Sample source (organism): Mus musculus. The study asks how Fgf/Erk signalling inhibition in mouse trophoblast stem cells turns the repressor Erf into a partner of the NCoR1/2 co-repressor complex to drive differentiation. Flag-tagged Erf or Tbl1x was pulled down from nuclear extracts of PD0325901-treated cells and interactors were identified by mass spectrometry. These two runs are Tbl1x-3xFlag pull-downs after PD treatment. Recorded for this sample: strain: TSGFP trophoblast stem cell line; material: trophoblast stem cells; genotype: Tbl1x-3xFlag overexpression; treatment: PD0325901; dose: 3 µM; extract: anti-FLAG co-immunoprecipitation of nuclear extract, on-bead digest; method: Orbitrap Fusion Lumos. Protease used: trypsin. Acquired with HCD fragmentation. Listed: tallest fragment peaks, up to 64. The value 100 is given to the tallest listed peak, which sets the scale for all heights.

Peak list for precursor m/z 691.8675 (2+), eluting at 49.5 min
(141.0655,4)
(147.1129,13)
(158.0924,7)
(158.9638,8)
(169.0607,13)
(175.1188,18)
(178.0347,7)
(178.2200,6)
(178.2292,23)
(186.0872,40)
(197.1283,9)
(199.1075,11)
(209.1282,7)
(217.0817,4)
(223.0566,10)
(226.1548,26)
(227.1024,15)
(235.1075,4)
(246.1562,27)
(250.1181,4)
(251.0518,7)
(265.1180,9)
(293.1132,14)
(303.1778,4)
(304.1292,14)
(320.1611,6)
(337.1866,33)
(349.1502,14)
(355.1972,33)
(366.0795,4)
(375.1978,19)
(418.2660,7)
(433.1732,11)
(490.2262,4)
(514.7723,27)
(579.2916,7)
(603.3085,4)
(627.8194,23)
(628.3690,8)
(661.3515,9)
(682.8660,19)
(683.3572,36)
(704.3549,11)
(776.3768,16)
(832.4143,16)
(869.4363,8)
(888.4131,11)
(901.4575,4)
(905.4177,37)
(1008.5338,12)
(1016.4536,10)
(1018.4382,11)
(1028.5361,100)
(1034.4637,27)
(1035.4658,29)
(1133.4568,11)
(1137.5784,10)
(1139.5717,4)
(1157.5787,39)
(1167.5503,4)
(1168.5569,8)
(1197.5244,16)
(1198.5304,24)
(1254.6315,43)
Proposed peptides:
* KPEPVQTLDEAR, firm, 99%
Modified residues: none
Formula: C59H99N17O21
Monoisotopic mass: 1381.7201 Da
Mass error: +0.2 ppm
Matched intensity: 55%
Source protein: WD repeat domain-containing protein 83 (Wdr83, Q9DAJ4)
Position in protein: 142-153
Species: Mus musculus
Neutral mass: 1381.720 Da
Residues whose order the peaks leave open: P4-V5
Explained peaks:
- 175.1188: y1
- 246.1562: y2
- 375.1978: y3
- 490.2262: y4
- 603.3085: y5
- 704.3549: y6
- 832.4143: y7
- 1028.5361: y9
- 514.7723: y9++
- 1157.5787: y10
- 579.2916: y10++
- 1254.6315: y11
- 627.8194: y11++
- 226.1548: b2
- 355.1972: b3
- 1008.5338: b9
- 1137.5784: b10
- 158.0924: y1-NH3
- 1139.5717: y10-H2O
- 209.1282: b2-NH3
- 337.1866: b3-H2O
- 682.8660: parent-H2O++
- 683.3572: parent-NH3++
- 197.1283: int(PV)
- 199.1075: int(PE-CO)
- 227.1024: int(PE)
Likely co-fragmented peptide: ANYEEDENGTIK, charge 2, m/z 691.81; its peaks: y1 147.1129, b2 186.0872, b3 349.1502, y4 418.2660, y6 661.3515, y7 776.3768, y8 905.4177, y9 1034.4637, y10 1197.5244